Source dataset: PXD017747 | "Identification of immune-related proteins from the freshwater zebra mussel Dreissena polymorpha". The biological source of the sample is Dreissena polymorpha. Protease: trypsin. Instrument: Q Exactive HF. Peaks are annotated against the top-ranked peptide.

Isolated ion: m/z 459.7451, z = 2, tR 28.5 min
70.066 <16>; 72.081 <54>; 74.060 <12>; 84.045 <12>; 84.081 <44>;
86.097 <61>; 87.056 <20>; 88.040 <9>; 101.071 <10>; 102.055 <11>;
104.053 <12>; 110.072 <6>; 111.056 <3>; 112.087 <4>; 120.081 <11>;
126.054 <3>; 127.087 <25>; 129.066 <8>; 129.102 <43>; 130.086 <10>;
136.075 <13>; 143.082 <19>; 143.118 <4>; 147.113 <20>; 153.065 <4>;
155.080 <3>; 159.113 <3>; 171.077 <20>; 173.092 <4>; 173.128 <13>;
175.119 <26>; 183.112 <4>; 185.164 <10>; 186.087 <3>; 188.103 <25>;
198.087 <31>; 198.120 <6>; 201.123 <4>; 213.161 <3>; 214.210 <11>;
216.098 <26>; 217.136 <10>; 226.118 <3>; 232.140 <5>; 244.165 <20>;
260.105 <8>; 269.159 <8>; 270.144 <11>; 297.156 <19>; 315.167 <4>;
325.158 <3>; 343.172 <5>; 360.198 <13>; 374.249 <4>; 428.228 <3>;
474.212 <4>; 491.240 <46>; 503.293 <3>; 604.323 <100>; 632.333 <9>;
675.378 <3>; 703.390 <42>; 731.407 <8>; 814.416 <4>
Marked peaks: 72.08 is V immonium; 74.06 is T immonium; 84.05 is Q-NH3 immonium; 86.10 is L/I immonium; 87.06 is a1; 101.07 is Q immonium; 104.05 is M immonium; 112.09 is R-NH3 immonium; 173.13 is internal TV-CO; 175.12 is y1; 183.11 is internal TV-H2O; 185.16 is internal VL-CO; 186.09 is internal QG; 188.10 is a2; 198.09 is b2-H2O; 201.12 is internal TV; 213.16 is internal VL; 216.10 is b2; 232.14 is y2; 260.11 is internal MQ; 297.16 is b3-H2O; 315.17 is b3; 343.17 is y3-NH3; 360.20 is y3; 474.21 is y4-NH3; 491.24 is y4; 604.32 is y5; 703.39 is y6
Interpretation: NTVLMQGR
Estimated probability: 99%
Modified residues: none
Matched intensity: 60%
Organism: Dreissena polymorpha
Order not shown by the fragments: N1-T2